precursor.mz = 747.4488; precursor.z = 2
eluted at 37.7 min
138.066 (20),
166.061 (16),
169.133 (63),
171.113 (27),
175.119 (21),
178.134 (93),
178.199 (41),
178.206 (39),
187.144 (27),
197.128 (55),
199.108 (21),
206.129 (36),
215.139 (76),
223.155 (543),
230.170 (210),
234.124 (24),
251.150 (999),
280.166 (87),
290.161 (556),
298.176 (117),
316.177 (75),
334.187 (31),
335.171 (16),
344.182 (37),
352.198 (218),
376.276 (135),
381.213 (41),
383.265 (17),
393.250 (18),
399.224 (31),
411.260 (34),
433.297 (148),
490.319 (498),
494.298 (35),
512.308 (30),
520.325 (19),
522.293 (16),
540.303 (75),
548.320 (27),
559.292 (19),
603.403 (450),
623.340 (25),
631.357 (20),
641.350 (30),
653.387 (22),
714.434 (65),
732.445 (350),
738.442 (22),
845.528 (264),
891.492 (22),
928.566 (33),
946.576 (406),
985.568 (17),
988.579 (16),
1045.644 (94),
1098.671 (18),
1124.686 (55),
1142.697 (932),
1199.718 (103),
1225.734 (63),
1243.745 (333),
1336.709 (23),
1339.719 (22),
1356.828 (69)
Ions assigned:
376.276 y1
845.528 y5
1243.745 y9
1356.828 y10
251.150 b2
520.325 b5
1225.734 y9-H2O
631.357 b6-H2O
223.155 a2
738.442 p-H2O^2+
383.265 LLGV internal
399.224 LGVE internal
230.170 whole tag
Top hit: HLLGVEDLLQK(+229.16) - high, 95%
Mods: a TMT 6/10/11-plex tag on K11; Mass error: +1.0 ppm; Intensity explained: 34%; Bonds covered: 5 of 10; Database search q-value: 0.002; From protein: Spectrin beta chain, non-erythrocytic 1 (Sptbn1, Q62261)

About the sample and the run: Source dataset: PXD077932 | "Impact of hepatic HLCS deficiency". The sample analysed here came from Mus musculus. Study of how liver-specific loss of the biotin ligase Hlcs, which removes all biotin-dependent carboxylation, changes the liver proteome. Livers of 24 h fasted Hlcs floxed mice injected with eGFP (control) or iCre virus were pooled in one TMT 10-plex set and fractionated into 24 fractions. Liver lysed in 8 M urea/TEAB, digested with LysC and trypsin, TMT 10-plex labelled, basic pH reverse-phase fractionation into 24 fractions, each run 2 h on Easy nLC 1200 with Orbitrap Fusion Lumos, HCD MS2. Sample conditions: run type: fraction series; material: liver; genotype: Hlcs floxed; time: 24 h fasted; tmt mix: eGFP-injected control and iCre-injected Hlcs liver knockout; fraction: 2. The protease here was trypsin. Instrument: Orbitrap Fusion Lumos (fragmentation by HCD).